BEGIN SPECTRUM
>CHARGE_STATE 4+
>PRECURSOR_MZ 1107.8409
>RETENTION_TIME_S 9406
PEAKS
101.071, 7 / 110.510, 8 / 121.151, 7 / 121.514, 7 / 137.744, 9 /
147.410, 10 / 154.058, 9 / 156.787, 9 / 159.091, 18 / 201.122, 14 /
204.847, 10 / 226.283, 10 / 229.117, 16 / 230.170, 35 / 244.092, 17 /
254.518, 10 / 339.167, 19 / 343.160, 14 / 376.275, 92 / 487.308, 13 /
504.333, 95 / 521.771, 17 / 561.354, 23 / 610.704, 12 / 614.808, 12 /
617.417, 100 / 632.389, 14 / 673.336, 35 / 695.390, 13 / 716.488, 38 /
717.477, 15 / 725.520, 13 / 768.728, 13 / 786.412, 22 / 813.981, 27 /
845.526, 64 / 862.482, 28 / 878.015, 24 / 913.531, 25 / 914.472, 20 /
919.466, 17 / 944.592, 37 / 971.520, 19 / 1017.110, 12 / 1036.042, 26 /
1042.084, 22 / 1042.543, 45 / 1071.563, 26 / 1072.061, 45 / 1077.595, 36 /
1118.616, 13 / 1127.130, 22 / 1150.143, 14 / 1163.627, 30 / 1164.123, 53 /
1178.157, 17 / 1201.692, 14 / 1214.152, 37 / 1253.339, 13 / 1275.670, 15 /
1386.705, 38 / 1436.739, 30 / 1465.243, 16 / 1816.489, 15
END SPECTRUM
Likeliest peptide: (tmt)-EANELQQWINEK(tmt)EAALTSEEVGADLEQVEVLQK(tmt)
Chance of being right: 99%
Modified residues: a TMT 6/10/11-plex tag on the N-terminus, a TMT 6/10/11-plex tag on K12 and a TMT 6/10/11-plex tag on K33 | Formula: C185[13C]12H318N45[15N]3O66 | Calculated mass: 4427.3316 Da | Matched intensity: 62% | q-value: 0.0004 | Protein match: Spectrin alpha, non-erythrocytic 1 (SPTAN1, A0ABI8AFI9) | Position in protein: 1099-1131 | Protein's organism: Felis catus | Stretches of unproven order: E1-E4, W8-K12, A15-L16, S18-E20, V21-L25, E26-Q27
Peak labels:
101.07 Q immonium
159.09 W immonium
201.12 int EV-CO
229.12 int EV
230.17 tag ion
244.09 int NE
343.16 int VGAD
376.28 y1
487.31 y2-NH3
504.33 y2
617.42 y3
673.34 b4
716.49 y4
786.41 b5
845.53 y5
914.47 b6
944.59 y6
971.52 b12++
1036.04 b13++
1042.54 b7
1071.56 b14++
1072.06 b14++ 13C
1163.63 b16++
1164.12 b16++ 13C
1201.69 y8
1214.15 b17++
1386.71 b20++

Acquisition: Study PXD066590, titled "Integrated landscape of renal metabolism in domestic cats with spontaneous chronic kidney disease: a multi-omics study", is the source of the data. organism=Felis catus. Sample details: material: kidney cortex. Peptides were produced with trypsin as the protease. Analysis was carried out on Orbitrap Fusion Lumos.